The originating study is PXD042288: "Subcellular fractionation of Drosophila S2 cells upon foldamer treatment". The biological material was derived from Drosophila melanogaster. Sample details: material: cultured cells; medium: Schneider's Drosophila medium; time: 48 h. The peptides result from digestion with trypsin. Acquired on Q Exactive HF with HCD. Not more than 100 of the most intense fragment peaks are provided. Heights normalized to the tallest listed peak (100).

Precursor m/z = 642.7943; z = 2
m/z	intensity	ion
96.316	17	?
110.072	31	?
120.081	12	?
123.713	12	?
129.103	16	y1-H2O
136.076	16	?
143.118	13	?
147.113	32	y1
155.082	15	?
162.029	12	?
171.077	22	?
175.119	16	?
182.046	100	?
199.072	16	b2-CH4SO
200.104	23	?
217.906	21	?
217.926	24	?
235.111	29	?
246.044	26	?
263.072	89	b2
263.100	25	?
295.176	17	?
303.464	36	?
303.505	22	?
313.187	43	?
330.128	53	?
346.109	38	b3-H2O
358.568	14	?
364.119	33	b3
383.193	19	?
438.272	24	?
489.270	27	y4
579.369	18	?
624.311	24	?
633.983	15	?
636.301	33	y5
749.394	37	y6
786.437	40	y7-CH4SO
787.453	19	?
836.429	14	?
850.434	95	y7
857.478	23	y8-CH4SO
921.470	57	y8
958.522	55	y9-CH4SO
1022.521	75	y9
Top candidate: DM[+15.9949]TATLM[+15.9949]DNLK
Estimated confidence: very strong
Modifications: oxidation on M2 and oxidation on M7
Molecular formula: C51H89N13O21S2
Calculated mass: 1283.5737 Da
Bonds covered: 7 of 10
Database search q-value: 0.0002
Source protein: UDP-glucose:glycoprotein glucosyltransferase (Uggt, Q09332)
Position in protein: 724-734
Taxon: Drosophila melanogaster
Order not fixed by the main ion series: D1-M2, D8-L10